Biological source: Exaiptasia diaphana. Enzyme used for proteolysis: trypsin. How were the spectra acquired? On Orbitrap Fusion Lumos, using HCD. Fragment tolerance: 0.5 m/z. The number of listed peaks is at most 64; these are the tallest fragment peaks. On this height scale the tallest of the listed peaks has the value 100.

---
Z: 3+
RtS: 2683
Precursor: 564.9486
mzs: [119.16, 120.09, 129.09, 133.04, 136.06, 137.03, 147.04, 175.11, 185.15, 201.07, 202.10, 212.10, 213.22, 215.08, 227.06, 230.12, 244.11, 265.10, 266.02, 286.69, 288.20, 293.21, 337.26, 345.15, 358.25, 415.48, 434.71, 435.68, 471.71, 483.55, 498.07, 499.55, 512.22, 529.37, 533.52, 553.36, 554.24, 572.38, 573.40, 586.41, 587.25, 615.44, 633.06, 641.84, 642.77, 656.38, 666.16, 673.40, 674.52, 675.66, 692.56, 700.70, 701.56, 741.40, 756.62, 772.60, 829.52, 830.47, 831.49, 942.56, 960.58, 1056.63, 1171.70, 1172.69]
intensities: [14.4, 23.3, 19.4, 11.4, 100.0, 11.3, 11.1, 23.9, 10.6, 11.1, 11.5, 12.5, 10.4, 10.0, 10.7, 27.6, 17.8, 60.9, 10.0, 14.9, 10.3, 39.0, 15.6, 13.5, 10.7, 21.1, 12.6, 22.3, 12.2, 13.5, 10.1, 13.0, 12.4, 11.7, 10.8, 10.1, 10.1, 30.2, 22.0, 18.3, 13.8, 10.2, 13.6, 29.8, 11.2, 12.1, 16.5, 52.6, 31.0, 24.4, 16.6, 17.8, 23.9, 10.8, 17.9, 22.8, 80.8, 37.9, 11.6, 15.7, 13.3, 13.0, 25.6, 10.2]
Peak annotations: 120.09 is immonium F | 136.06 is immonium Y | 175.11 is y1 | 265.10 is a2 | 286.69 is y4^2 | 288.20 is y2 | 293.21 is b2 | 337.26 is y5^2 | 415.48 is y7^2 | 471.71 is y8^2 | 572.38 is y4 | 586.41 is y10^2 | 656.38 is y5-17 | 673.40 is y5 | 756.62 is y13-18^2 | 772.60 is y6 | 829.52 is y7 | 830.47 is y7 isotope | 942.56 is y8 | 1056.63 is y9 | 1171.70 is y10 | 1172.69 is y10 isotope
Best match: YETQDNLGVTHFLR
Conf.: firm
Not ruled out: none close
PTMs: none; Molecular formula: C75H113N21O24; Monoisotopic mass: 1691.8267 Da; Share of listed intensity explained: 52%; Bonds covered: 10 of 13; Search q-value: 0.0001; Source protein: Uncharacterized protein (A0A913YMC4); Residues: 85-98; Taxon: Exaiptasia diaphana; Precursor neutral mass: 1691.824 Da; Order not fixed by the main ion series: Y1-E2, T3-Q4, H11-F12